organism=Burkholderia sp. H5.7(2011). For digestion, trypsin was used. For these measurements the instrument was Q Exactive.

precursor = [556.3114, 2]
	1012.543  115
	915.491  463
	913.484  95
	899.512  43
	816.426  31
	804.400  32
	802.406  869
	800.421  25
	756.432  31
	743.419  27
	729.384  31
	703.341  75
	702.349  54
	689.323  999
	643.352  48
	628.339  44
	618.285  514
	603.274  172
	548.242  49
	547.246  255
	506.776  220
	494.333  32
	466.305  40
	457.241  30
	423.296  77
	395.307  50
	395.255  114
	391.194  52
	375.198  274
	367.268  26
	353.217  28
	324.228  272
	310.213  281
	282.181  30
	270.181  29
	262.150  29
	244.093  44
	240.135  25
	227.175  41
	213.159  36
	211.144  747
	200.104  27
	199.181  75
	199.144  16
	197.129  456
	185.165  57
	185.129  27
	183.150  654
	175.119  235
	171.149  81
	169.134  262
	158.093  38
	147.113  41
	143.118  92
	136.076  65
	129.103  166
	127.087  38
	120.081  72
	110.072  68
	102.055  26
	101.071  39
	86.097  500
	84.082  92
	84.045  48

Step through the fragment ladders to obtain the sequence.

Precursor at m/z 556.3114 and 2+, hence neutral mass 1110.608 Da.

Reading from the C-terminal end, the y series starts at water plus a proton (19.018):
y1 175.119: +156.101 = R
y3 375.198: +200.079 = possibly A + E (order not shown)
y5 547.246: +172.048 = possibly D + G (order not shown)
y6 618.285: +71.039 = A
y7 689.323: +71.038 = A
y8 802.406: +113.083 = L/I
y9 915.491: +113.085 = L/I
y10 1012.543: +97.052 = P
Remainder from the last y ion to MH+: 99.07 = V

We read the b series from the N-terminus, starting from a proton (1.007):
b2 197.129: +196.122 = possibly P + V (order not shown)
b3 310.213: +113.084 = L/I
b4 423.296: +113.083 = L/I
b5 494.333: +71.037 = A

So far the sequence reads VPLLAA<172.048><200.079>R, with masses in place of the unread parts. Mass does not tell L from I, so L stands for either.

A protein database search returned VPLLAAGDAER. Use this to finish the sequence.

172.048 = GD (calculated 172.048)
200.079 = AE (calculated 200.080)
Peptide mass: 1110.603 Da (calculated).

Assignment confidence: 0.99
Marked peaks:
| m/z | ion |
|---|---|
| 84.045 | E-H2O immonium |
| 86.097 | L/I immonium |
| 102.055 | E immonium |
| 158.093 | y1-NH3+ |
| 169.134 | a2+ |
| 175.119 | y1+ |
| 183.150 | internal PL-CO |
| 185.129 | internal LA |
| 197.129 | b2+ |
| 199.181 | internal LL-CO |
| 200.104 | internal AAG |
| 211.144 | internal PL |
| 227.175 | internal LL |
| 244.093 | internal AGD |
| 310.213 | b3+ |
| 324.228 | internal PLL |
| 375.198 | y3+ |
| 423.296 | b4+ |
| 466.305 | internal PLLAA |
| 494.333 | b5+ |
| 506.776 | y10++ |
| 547.246 | y5+ |
| 618.285 | y6+ |
| 689.323 | y7+ |
| 802.406 | y8+ |
| 915.491 | y9+ |
| 1012.543 | y10+ |